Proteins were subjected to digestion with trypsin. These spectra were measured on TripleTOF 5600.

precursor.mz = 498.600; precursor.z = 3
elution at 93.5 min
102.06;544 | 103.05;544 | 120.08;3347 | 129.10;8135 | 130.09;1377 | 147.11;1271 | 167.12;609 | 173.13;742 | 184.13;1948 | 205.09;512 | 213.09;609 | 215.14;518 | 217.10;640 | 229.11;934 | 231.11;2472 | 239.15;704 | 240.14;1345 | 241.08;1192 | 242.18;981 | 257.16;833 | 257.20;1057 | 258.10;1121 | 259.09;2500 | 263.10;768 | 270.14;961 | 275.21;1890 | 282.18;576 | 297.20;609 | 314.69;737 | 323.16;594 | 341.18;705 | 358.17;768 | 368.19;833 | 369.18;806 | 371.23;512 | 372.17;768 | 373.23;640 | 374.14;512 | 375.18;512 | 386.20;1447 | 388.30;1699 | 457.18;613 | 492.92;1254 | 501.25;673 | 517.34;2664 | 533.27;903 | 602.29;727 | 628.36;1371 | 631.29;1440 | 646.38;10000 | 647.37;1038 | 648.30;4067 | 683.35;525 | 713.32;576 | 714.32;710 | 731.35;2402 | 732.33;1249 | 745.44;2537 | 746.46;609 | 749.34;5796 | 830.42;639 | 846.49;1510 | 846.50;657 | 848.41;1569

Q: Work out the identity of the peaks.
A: 147.11 [y1 +K]; 275.21 [y2 +K]; 388.30 [y3 +I]; 517.34 [y4 +E]; 646.38 [y5 +E]; 745.44 [y6 +V]; 373.23 [y6^2]; 846.49 [y7 +T]; 683.35 [y11^2]; 257.16 [b2 +KQ]; 386.20 [b3 +E]; 533.27 [b4 +F]; 648.30 [b5 +D]; 749.34 [b6 +T]; 375.18 [b6^2]; 848.41 [b7 +V]; 129.10 [y1-H2O]; 130.09 [y1-NH3]; 628.36 [y5-H2O]; 239.15 [b2-H2O]; 240.14 [b2-NH3]; 368.19 [b3-H2O]; 369.18 [b3-NH3]; 731.35 [b6-H2O]; 732.33 [b6-NH3]; 830.42 [b7-H2O]; 492.92 [precursor-NH3^3]; 259.09 [internal-EE]; 263.10 [internal-FD]; 371.23 [internal-EIK]; 120.08 [immonium F]

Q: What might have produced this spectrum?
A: KQEFDTVEEIKK
Probability: 0.99

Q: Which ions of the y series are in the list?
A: y1, y2, y3, y4, y5, y6, y7 and y11.

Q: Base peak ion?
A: Peak at m/z 646.38, assigned y5: the last 5 residues (EEIKK), charge 1+.

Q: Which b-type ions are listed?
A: b2, b3, b4, b5, b6 and b7.